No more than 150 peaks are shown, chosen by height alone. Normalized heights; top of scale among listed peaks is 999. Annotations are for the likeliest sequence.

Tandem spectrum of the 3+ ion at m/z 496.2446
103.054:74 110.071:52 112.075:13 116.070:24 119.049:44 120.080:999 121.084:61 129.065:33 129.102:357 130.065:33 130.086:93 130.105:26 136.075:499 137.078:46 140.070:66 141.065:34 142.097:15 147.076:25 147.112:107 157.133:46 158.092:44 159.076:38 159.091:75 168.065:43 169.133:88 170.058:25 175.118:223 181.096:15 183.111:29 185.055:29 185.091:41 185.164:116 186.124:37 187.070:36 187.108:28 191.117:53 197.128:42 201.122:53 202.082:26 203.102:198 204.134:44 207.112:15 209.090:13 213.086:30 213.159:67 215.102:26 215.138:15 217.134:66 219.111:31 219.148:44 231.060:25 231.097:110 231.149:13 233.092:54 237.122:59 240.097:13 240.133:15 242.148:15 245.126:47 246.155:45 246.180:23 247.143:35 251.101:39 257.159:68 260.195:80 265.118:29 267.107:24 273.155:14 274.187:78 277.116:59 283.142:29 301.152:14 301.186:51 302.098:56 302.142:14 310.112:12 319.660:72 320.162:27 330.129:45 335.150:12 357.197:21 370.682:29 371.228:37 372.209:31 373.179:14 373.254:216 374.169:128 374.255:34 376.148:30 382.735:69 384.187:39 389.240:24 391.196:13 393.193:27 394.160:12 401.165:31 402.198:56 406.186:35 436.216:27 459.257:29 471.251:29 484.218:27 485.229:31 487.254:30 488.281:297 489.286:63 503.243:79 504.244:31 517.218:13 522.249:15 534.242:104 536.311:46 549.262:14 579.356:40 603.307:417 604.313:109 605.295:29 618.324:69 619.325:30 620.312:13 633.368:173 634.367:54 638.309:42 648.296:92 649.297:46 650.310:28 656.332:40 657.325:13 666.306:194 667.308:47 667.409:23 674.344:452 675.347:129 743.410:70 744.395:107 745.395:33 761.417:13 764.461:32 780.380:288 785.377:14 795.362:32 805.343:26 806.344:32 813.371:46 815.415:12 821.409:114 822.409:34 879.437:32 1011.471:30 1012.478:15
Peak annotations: 175.118 is y1; 274.187 is y2; 373.254 is y3; 488.281 is y4; 603.307 is y5; 674.344 is y6; 821.409 is y7; 273.155 is b3; 402.198 is b4; 503.243 is b5; 666.306 is b6; 813.371 is b7; 158.092 is y1-NH3; 257.159 is y2-NH3; 471.251 is y4-NH3; 656.332 is y6-H2O; 384.187 is b4-H2O; 485.229 is b5-H2O; 648.296 is b6-H2O; 795.362 is b7-H2O; 638.309 is a6; 785.377 is a7; 159.076 is internal AD-CO; 186.124 is internal GK; 187.070 is internal AD; 187.108 is internal DV-CO; 191.117 is internal FA-CO; 203.102 is internal ET-CO; 213.086 is internal ET-H2O; 215.102 is internal DV; 219.111 is internal FA; 231.060 is internal DD; 231.097 is internal ET; 237.122 is internal TY-CO; 265.118 is internal TY; 302.098 is internal ADD; 330.129 is internal DDV; 376.148 is internal ETY-H2O; 394.160 is internal ETY; 401.165 is internal ADDV; 120.080 is imm(F); 136.075 is imm(Y); 121.084 is imm(F) isotope; 137.078 is imm(Y) isotope; 374.255 is y3 isotope; 489.286 is y4 isotope; 504.244 is b5 isotope; 604.313 is y5 isotope; 649.297 is b6-H2O isotope; 667.308 is b6 isotope; 675.347 is y6 isotope; 822.409 is y7 isotope
Suggested sequence: SGKETYFADDVVR
Estimated probability: 99%
Formula: C65H99N17O23
Precursor error: +1.3 ppm
Bond coverage: 10 of 12
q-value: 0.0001
Protein: CD109 (MEDL_2887, A0A8S3PUP2)
Location: 1195-1207
Protein's organism: Mytilus edulis
Observed mass: 1485.712 Da
Residues whose order the peaks leave open: S1-K3

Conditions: Sample organism: Mytilus edulis. Experimental condition: material: digestive gland mitochondria; extract: phosphoprotein enrichment; treatment: hypoxia-reoxygenation (10 min anoxia, 15 min reoxygenation). The digestion used trypsin. Run on Q Exactive.